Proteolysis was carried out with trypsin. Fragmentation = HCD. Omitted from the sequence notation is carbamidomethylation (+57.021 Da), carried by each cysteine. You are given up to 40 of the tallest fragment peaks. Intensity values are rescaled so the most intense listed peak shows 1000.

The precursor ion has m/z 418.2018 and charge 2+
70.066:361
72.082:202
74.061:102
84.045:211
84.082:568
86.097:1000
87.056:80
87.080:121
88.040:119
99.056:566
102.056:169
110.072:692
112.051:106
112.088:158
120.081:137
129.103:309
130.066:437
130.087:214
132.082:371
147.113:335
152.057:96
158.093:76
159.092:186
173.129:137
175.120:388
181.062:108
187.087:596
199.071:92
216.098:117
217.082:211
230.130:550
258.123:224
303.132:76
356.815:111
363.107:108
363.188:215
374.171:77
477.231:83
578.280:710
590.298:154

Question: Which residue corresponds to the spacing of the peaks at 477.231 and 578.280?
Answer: The residue matching the gap of 101.049 is threonine (T), residue mass 101.048.

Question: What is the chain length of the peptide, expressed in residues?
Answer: 7 amino acid residues.

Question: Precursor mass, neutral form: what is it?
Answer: The calculation (m/z − 1.00728) × 2 returns 834.389 Da.

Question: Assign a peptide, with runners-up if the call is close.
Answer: AWTNSEK
Estimated confidence: 98%

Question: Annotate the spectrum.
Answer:
147.113,y1 +K
363.188,y3 +SE
477.231,y4 +N
578.280,y5 +T
258.123,b2 +AW
129.103,y1-H2O
130.087,y1-NH3
374.171,y6-NH3^2
230.130,a2
303.132,int. TNS
74.061,Imm-T
84.045,Imm-E-H2O
84.082,Imm-K-NH3
87.056,Imm-N
102.056,Imm-E
159.092,Imm-W

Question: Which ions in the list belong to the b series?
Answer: b2.

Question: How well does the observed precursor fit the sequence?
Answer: +2.2 ppm, based on a calculated m/z of 418.2009.